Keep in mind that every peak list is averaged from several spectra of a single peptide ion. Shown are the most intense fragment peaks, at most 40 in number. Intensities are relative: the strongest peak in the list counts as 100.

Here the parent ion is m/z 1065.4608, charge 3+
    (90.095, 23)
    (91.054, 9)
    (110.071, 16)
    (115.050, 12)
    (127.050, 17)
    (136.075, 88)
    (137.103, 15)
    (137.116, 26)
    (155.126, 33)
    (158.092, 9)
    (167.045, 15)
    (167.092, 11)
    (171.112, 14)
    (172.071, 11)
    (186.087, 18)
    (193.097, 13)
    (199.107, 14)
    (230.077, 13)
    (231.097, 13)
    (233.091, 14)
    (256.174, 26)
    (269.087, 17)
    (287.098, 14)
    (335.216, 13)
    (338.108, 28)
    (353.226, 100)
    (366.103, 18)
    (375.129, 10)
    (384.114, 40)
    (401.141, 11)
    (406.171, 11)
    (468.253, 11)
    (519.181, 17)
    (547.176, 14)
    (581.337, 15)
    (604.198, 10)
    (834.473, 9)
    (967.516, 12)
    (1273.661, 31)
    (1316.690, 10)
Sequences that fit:
- GGDGNYGYNAAT(gg)EEYGNMIDMGILDPTK(gg) (prob. 60%)
Assignments: 115.050 -> b2; 230.077 -> b3; 287.098 -> b4; 401.141 -> b5; 269.087 -> b4-H2O; 384.114 -> b5-NH3; 547.176 -> b6-NH3; 604.198 -> b7-NH3; 406.171 -> int GYNA; 136.075 -> imm Y

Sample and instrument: The analysed material came from Escherichia coli. Precursor fragmentation: HCD.